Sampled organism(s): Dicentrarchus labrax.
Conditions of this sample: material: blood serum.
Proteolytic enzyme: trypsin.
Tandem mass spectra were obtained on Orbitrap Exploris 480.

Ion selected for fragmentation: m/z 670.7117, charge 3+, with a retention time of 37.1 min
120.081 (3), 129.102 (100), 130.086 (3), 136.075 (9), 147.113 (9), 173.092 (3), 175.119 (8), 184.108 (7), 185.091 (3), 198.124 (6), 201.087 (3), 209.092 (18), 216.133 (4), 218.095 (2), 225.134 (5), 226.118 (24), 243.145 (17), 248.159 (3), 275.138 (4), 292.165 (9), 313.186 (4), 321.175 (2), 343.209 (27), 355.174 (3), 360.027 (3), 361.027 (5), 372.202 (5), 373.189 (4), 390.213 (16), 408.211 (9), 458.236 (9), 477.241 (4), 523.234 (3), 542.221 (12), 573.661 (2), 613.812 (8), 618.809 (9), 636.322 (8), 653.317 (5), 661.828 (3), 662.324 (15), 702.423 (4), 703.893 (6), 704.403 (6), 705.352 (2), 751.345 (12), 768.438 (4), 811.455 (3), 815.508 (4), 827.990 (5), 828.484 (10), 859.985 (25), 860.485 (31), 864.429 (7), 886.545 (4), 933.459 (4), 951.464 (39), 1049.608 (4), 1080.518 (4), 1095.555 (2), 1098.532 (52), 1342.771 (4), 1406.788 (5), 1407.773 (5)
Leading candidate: YKPSKPIM[Oxidation]YALSNVVKR (confidence 0.99)
Modifications: oxidation on M8
Molecular formula: C92H152N24O24S
Explained intensity: 20%
Bonds covered: 8 of 16
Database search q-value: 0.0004
Stretches of unproven order: Y1-K2, S4-K5, P6-M8, S12-K16
Peak assignments: y15^2+i = 860.485, y15^2 = 859.985, imm(Y) = 136.075, b2 = 292.165, b4-H2O = 458.236, y1 = 175.119, y12^2 = 703.893, y12 = 1406.788, y7 = 815.508, b2-NH3 = 275.138, y9 = 1049.608, y8 = 886.545, y6 = 702.423, y14^2 = 811.455, y15^3 = 573.661
Probable second peptide in the scan: NKFSIDLDSSSK [z=2] - y1 = 147.113, b2 = 243.145, y3 = 321.175, b3 = 390.213, y4 = 408.211, b4 = 477.241, y5 = 523.234, y6 = 636.322, b6 = 705.352, y7 = 751.345, y8 = 864.429, b8 = 933.459, y9 = 951.464, y10 = 1098.532